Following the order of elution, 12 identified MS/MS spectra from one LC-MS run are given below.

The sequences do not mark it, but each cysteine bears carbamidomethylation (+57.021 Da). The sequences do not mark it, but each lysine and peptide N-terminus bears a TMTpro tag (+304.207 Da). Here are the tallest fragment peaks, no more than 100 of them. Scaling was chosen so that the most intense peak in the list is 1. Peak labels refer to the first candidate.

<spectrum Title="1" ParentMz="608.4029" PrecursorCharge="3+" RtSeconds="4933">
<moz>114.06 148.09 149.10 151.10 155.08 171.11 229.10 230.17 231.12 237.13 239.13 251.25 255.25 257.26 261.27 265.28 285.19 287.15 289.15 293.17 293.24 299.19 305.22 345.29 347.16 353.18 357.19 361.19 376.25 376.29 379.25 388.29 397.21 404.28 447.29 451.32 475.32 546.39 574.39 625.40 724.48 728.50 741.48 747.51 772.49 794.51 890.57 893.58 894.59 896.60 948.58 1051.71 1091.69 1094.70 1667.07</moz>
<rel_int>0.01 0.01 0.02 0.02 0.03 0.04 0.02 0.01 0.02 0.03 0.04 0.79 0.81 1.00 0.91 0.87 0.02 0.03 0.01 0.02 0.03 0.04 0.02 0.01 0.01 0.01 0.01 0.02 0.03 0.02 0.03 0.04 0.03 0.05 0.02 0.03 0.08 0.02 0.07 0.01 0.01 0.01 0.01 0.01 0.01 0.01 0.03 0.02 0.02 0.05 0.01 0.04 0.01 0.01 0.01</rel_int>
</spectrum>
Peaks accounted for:
451.32,y1 +K
1051.71,y4 +PAK
625.40,y6²⁺ +PT
404.28,b1 +V
475.32,b2 +A
574.39,b3 +V
772.49,b5 +PT
376.29,a1
546.39,a3
305.22,tag ion
ID: VAVPTPAKK 90%
Precursor error: +0.4 ppm

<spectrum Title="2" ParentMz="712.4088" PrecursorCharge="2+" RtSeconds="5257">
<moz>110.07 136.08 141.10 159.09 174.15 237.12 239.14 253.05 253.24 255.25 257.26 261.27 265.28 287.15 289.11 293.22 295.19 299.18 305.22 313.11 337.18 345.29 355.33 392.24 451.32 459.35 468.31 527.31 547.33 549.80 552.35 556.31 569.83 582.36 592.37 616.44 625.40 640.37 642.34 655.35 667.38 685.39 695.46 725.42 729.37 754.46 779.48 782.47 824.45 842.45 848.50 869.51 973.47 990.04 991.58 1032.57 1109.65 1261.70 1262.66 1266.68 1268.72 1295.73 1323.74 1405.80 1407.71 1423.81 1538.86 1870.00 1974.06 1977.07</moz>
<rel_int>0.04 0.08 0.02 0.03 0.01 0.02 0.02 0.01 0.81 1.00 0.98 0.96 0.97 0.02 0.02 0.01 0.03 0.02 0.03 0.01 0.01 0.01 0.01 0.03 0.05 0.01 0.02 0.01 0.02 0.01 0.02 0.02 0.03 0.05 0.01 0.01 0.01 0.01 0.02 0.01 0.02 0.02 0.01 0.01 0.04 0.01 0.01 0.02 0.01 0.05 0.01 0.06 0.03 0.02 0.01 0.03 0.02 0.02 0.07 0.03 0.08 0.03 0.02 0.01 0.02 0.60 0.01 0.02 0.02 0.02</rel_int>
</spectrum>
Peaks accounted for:
451.32,y1 +K
582.36,y2 +M
782.47,y4 +SL
869.51,y5 +S
1032.57,y6 +Y
392.24,b1 +S
642.34,b3 +YS
729.37,b4 +S
842.45,b5 +L
824.45,b5-H2O
527.31,a2
1423.81,precursor
136.08,imm(Y)
ID: SYSSLMK 90%
Precursor error: -0.5 ppm

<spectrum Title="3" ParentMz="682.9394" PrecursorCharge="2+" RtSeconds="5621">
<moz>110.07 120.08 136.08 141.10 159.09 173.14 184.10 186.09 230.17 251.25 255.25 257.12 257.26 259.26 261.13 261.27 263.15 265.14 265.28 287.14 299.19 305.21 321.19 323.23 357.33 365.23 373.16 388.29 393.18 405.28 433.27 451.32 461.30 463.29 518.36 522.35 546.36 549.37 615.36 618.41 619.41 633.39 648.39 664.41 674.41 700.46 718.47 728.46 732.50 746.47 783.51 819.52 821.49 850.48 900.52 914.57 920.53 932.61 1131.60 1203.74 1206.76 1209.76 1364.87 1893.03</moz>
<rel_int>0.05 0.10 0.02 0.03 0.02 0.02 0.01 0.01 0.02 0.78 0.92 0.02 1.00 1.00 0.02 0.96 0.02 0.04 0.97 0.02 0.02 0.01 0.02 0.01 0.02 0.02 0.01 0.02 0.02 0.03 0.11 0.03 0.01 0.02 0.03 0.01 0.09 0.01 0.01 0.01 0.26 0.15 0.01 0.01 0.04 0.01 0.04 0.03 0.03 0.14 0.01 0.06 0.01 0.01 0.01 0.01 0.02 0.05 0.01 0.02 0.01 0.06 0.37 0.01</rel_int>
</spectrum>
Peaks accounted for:
451.32,y1 +K
522.35,y2 +A
619.41,y3 +P
732.50,y4 +L
819.52,y5 +S
932.61,y6 +I
433.27,b1 +Q
546.36,b2 +I
633.39,b3 +S
746.47,b4 +L
914.57,b6 +PA
728.46,b4-H2O
405.28,a1
518.36,a2
718.47,a4
1364.87,precursor
305.21,tag ion
ID: QISLPAK 90%
Precursor error: -3.1 ppm

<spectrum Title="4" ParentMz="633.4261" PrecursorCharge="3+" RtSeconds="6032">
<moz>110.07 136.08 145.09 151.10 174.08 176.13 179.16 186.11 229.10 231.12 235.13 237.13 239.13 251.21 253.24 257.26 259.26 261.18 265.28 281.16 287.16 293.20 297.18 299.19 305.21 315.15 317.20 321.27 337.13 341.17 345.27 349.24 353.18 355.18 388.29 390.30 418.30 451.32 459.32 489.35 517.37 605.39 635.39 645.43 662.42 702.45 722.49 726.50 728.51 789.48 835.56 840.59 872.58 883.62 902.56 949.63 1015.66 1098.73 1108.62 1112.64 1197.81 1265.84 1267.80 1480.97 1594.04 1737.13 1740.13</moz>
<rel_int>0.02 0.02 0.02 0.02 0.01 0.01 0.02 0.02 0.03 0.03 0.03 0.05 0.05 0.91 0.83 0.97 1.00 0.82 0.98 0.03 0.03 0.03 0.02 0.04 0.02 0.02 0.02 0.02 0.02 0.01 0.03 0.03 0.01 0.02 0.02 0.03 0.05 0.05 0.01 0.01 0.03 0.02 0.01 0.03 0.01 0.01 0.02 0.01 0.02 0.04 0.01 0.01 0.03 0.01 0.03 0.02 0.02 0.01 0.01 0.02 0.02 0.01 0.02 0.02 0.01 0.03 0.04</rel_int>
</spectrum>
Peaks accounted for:
451.32,y1 +K
883.62,y2 +K
1480.97,y8
418.30,b1 +L
517.37,b2 +V
645.43,b3 +Q
702.45,b4 +G
789.48,b5 +S
902.56,b6 +I
1015.66,b7 +L
390.30,a1
305.21,tag ion
ID: LVQGSILKK 90%
Precursor error: +1.0 ppm; Organism: Cricetulus griseus

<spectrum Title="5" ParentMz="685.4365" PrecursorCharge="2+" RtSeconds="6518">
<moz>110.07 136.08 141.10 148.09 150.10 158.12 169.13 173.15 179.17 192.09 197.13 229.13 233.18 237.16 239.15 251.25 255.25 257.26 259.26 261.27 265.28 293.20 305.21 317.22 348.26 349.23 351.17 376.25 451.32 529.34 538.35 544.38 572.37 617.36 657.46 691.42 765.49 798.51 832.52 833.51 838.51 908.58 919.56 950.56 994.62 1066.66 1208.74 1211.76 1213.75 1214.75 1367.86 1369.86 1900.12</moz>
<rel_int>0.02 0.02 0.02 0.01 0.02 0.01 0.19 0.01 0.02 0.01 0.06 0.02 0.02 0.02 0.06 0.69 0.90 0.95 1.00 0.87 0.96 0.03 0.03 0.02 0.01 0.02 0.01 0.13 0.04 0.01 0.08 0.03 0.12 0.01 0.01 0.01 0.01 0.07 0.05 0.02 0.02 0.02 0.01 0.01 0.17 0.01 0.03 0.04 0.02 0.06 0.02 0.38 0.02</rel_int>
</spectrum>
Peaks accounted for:
451.32,y1 +K
538.35,y2 +S
798.51,y4 +LF
994.62,y6 +PV
376.25,b1 +A
572.37,b3 +PV
832.52,b5 +LF
919.56,b6 +S
348.26,a1
544.38,a3
1369.86,precursor
305.21,tag ion
ID: APVLFSK 90%
Precursor error: -3.0 ppm; Organism: Cricetulus griseus

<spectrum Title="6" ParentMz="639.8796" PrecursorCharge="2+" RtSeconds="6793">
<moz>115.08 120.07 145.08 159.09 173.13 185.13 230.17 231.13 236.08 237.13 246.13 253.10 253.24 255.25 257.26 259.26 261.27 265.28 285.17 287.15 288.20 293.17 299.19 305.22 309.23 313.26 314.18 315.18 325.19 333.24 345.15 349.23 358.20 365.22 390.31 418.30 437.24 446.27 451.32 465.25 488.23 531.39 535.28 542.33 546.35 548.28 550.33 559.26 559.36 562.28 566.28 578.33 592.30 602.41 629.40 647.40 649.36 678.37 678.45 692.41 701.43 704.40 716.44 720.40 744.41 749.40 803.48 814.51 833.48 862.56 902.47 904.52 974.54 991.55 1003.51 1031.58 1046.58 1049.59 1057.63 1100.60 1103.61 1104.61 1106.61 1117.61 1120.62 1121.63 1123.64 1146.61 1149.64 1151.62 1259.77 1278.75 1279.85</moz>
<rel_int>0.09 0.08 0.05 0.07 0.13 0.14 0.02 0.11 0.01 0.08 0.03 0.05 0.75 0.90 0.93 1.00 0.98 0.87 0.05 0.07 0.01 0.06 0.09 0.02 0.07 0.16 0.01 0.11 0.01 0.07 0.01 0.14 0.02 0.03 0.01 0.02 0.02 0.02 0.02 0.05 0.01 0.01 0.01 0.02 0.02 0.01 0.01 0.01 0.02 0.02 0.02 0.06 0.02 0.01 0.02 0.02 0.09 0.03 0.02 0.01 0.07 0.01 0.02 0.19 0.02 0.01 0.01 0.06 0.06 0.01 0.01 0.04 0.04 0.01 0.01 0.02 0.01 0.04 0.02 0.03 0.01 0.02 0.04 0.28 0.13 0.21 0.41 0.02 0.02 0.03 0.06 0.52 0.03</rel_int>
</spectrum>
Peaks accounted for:
288.20,y2 +LR
446.27,y4 +AS
559.36,y5 +L
701.43,y7 +AA
814.51,y8 +L
465.25,b1 +C
578.33,b2 +L
649.36,b3 +A
720.40,b4 +A
833.48,b5 +L
904.52,b6 +A
991.55,b7 +S
358.20,y3-NH3
542.33,y5-NH3
550.33,a2
692.41,a4
1278.75,precursor
305.22,tag ion
ID: CLAALASLR 90%
Precursor error: -0.3 ppm

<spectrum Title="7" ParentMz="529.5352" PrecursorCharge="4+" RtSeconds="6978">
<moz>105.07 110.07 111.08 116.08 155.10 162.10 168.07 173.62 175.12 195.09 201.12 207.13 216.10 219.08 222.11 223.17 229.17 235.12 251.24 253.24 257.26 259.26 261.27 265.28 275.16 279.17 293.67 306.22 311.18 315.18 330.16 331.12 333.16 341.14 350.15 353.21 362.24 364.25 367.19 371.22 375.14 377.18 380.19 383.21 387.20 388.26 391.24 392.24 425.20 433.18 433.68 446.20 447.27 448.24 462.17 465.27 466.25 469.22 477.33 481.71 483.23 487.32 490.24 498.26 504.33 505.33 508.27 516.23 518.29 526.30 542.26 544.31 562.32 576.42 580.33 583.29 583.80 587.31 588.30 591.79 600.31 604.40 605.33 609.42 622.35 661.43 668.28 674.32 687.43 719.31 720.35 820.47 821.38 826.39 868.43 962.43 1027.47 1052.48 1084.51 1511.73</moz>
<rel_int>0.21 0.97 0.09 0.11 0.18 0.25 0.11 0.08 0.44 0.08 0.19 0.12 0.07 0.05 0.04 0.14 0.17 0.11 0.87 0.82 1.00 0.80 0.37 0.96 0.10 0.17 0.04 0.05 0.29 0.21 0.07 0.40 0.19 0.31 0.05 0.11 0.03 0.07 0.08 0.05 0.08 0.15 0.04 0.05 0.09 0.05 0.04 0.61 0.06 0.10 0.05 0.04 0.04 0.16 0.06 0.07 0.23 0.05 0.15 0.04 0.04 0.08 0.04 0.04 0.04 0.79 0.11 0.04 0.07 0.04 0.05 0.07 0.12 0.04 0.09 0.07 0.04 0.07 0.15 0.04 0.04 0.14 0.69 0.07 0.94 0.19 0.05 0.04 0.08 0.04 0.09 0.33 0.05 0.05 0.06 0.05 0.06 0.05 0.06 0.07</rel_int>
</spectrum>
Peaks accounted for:
175.12,y1 +R
111.08,y2³⁺ +R
622.35,y5 +PHG
868.43,y7 +MD
542.26,y9²⁺ +SQ
591.79,y10²⁺ +V
1511.73,y13 +TDL
392.24,b1 +S
505.33,b2 +I
604.40,b3 +V
820.47,b5 +TD
371.22,y3-NH3
508.27,y4-NH3
605.33,y5-NH3
720.35,y6-NH3
490.24,y8-NH3²⁺
583.29,y10-NH3²⁺
487.32,b2-H2O
687.43,b4-H2O
364.25,a1
477.33,a2
350.15,int(DPH)
448.24,int(PHGR)
462.17,int(SQMD)
110.07,imm(H)
ID: SIVTDLVSQMDPHGRR 99%
Precursor error: -5.2 ppm; Organism: Cricetulus griseus

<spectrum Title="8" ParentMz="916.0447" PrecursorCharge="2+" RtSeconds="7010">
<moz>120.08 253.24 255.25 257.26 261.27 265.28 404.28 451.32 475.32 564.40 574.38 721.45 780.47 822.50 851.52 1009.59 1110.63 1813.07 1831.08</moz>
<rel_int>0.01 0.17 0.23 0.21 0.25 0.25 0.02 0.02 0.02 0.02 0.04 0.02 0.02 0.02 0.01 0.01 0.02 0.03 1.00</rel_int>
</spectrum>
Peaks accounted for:
451.32,y1 +K
564.40,y2 +I
780.47,y4 +SE
851.52,y5 +A
1009.59,y7 +GT
1110.63,y8 +T
404.28,b1 +V
475.32,b2 +A
574.38,b3 +V
721.45,b4 +F
822.50,b5 +T
1831.08,precursor
120.08,imm(F)
ID: VAVFTGTASEIK 90%
Precursor error: +0.0 ppm

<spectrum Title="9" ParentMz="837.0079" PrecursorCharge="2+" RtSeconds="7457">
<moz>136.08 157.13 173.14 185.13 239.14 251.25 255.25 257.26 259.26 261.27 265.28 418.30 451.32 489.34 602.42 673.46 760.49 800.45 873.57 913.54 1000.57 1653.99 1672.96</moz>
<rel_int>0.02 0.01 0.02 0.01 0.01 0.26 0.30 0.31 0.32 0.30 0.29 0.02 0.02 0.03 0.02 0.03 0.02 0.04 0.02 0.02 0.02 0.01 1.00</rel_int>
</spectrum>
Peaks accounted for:
451.32,y1 +K
800.45,y4 +GYE
913.54,y5 +L
1000.57,y6 +S
418.30,b1 +L
489.34,b2 +A
602.42,b3 +L
673.46,b4 +A
760.49,b5 +S
873.57,b6 +L
136.08,imm(Y)
ID: LALASLGYEK 90%
Precursor error: -2.6 ppm

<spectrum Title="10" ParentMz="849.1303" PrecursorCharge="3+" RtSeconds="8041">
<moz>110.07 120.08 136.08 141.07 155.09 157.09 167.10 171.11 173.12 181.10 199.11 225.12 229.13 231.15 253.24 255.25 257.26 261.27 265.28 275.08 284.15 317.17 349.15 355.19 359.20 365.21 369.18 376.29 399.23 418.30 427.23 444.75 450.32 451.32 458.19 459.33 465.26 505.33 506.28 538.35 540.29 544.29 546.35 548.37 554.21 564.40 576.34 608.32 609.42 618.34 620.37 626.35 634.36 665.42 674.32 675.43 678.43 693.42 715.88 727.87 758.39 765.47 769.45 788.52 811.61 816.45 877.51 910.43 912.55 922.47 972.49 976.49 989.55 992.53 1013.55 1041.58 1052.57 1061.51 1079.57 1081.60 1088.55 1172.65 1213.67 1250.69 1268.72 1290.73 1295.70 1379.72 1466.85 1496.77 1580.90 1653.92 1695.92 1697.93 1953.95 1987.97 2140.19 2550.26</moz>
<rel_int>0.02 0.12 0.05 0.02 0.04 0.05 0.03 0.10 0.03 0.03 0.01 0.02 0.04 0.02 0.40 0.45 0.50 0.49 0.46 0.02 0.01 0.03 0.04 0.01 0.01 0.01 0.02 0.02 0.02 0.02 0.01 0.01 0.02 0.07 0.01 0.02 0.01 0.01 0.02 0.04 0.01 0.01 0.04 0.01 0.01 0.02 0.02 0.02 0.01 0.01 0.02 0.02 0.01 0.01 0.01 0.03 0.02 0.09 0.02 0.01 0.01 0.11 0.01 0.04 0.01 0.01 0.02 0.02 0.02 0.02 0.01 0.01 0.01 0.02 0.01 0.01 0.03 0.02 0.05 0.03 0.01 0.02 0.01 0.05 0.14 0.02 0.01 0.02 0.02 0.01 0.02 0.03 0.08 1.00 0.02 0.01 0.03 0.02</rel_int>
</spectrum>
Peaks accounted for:
451.32,y1 +K
564.40,y2 +L
765.47,y4 +SN
912.55,y5 +F
418.30,b1 +L
546.35,b2 +Q
693.42,b3 +F
877.51,b5 +PS
992.53,b6 +D
1079.57,b7 +S
665.42,a3
120.08,imm(F)
ID: LQFPSDSPTPTGTFSNLK 90%
Precursor error: -1.2 ppm

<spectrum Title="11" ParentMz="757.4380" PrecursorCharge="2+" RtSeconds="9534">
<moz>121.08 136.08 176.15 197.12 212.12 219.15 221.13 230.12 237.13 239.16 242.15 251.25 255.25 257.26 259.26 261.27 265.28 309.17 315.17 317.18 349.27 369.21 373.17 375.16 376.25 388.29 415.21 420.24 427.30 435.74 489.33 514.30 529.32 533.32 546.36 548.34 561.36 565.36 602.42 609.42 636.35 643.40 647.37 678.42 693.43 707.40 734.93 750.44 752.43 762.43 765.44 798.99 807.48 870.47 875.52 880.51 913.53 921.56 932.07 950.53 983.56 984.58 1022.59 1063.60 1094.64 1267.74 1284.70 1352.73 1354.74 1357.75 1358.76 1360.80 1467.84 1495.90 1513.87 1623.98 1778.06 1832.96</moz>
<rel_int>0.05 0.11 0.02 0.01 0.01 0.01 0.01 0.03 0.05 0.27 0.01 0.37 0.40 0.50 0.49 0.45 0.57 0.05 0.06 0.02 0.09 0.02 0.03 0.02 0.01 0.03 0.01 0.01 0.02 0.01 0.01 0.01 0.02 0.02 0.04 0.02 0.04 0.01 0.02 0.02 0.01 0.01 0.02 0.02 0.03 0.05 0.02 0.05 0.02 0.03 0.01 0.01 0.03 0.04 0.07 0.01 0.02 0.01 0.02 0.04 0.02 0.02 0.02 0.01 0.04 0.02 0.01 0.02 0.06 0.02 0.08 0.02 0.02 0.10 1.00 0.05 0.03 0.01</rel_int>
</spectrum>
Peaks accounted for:
752.43,y6
880.51,y7 +Q
1094.64,y9 +LT
420.24,b1 +D
533.32,b2 +L
762.43,b4 +TQ
875.52,b5 +L
1022.59,b6 +F
1513.87,precursor
ID: DLTQLFVFAR 90%
Precursor error: -0.7 ppm

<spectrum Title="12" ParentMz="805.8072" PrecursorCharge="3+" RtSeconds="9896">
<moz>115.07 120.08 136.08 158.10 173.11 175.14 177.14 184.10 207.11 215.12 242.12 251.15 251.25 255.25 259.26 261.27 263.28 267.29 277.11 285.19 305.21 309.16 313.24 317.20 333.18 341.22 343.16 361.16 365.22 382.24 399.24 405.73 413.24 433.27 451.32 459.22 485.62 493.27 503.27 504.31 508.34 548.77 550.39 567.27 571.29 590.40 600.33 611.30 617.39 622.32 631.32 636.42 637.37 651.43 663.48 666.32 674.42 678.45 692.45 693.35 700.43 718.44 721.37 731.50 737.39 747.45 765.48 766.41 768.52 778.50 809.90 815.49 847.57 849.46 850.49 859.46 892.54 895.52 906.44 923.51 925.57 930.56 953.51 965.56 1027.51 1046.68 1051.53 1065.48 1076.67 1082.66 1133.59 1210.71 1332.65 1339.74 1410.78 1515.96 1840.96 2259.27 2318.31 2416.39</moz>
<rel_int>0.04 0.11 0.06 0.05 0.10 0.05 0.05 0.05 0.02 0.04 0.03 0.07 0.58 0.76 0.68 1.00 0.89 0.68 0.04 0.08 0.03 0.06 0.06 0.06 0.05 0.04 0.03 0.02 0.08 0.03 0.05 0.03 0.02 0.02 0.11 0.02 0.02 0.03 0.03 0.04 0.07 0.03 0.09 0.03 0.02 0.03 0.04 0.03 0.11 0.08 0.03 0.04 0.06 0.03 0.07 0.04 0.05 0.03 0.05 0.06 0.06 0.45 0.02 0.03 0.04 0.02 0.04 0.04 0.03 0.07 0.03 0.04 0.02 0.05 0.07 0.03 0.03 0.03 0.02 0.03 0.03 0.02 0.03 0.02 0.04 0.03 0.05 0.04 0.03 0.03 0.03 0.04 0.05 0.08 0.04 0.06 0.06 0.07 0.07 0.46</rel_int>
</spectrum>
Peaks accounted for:
451.32,y1 +K
550.39,y2 +V
663.48,y3 +L
778.50,y4 +D
892.54,y5 +N
1076.67,y7 +AI
433.27,b1 +Q
504.31,b2 +A
617.39,b3 +L
718.44,b4 +T
815.49,b5 +P
1082.66,b8 +PGL
1210.71,b9 +Q
1339.74,b10 +E
1410.78,b11 +A
700.43,b4-H2O
895.52,b6-NH3
305.21,tag ion
ID: QALTPPGLQEAINDLVK 90%
Precursor error: -1.3 ppm; Organism: Cricetulus griseus

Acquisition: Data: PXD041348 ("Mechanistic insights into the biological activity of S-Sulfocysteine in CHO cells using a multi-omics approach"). Taxon: Cricetulus griseus. Recorded for this sample: run type: fraction series; strain: CHO-K1 GS; material: cells; extract: tryptic peptides, high pH reversed-phase fraction; fraction: fraction 4. The protease used was trypsin. Data were collected on timsTOF Pro.